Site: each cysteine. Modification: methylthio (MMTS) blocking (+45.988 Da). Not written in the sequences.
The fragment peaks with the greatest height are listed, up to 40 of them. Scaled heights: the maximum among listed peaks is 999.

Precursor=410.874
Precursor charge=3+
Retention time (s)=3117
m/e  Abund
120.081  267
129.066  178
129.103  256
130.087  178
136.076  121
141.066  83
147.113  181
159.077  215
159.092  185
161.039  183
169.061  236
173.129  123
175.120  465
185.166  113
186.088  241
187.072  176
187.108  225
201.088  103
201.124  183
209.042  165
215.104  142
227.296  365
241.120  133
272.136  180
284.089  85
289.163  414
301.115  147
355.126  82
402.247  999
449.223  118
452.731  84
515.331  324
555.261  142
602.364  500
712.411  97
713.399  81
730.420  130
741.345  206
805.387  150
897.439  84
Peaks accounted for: y1 = 175.120 | y2 = 289.163 | y3 = 402.247 | y4 = 515.331 | y5 = 602.364 | y6 = 730.420 | b2 = 186.088 | b3 = 301.115 | y2-NH3 = 272.136 | y6-H2O = 712.411 | y6-NH3 = 713.399 | b2-NH3 = 169.061 | b3-NH3 = 284.089 | b4-NH3 = 355.126 | internal-DA-CO = 159.077 | internal-SL-CO = 173.129 | internal-DA = 187.072 | internal-AE = 201.088 | internal-SL = 201.124
Peptide: GQDAEQSLLNR, probability 99%
Modifications: none; Formula: C49H83N17O20; Calculated mass: 1229.6000 Da; Explained intensity: 57%; Bonds covered: 8 of 10; Neutral mass: 1229.600 Da; Residues whose order the peaks leave open: G1-Q2, A4-E5

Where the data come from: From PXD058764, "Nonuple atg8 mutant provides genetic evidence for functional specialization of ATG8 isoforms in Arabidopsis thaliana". The sample comes from Arabidopsis thaliana. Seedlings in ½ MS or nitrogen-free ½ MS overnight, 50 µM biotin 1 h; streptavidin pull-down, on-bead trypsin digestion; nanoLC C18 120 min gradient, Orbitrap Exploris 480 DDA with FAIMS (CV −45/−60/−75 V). Protein cleavage by trypsin. Spectra from Orbitrap Exploris 480, fragmentation method HCD.